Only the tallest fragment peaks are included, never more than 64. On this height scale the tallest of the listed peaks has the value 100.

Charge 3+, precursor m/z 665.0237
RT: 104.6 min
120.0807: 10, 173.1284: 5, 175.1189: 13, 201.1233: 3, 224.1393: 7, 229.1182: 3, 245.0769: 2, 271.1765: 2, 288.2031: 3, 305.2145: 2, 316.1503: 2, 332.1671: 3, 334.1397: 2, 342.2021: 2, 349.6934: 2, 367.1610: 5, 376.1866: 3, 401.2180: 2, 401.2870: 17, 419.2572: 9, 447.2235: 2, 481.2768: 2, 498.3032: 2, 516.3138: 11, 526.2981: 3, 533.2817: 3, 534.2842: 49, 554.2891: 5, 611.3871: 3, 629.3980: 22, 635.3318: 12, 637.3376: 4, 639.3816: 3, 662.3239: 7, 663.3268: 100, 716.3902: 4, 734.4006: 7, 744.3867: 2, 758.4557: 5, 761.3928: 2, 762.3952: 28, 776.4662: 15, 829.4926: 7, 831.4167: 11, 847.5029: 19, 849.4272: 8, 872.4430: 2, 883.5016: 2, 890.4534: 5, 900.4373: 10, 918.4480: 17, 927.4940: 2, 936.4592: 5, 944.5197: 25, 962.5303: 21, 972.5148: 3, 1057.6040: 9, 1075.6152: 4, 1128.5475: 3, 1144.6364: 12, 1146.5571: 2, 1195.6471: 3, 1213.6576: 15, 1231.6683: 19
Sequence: [TMTpro]-NDEVSSLD[Dehydrated]AFLDLIR
Assignment confidence: 65%
Other contenders: [TMTpro]-NDEVSS[Dehydrated]LDAFLDLIR, probability 25%
The site of the modification is ambiguous.
Precursor neutral mass: 1992.049 Da
Explained peaks (first sequence):
ion	m/z
y1	175.1189
y2	288.2031
y3	401.2870
y4	516.3138
y5	629.3980
y6	776.4662
y7	847.5029
y8	944.5197
y9	1057.6040
y10	1144.6364
y11	1231.6683
b1	419.2572
b2	534.2842
b3	663.3268
b4	762.3952
b5	849.4272
b6	936.4592
b8	1146.5571
y2-NH3	271.1765
y4-H2O	498.3032
y5-H2O	611.3871
y6-H2O	758.4557
y7-H2O	829.4926
y8-NH3	927.4940
y11-H2O	1213.6576
b4-H2O	744.3867
b5-H2O	831.4167
b6-H2O	918.4480
b8-H2O	1128.5475
a3	635.3318
a4	734.4006
int SL-CO	173.1284
int SL	201.1233
int EV	229.1182
int DE	245.0769
int EVS	316.1503
int LDL	342.2021
int FLD	376.1866
int AFLD	447.2235
F immonium	120.0807
whole tag	305.2145

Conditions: Derived from Rattus norvegicus. The proteins had been digested by trypsin. These spectra were measured on Q Exactive HF.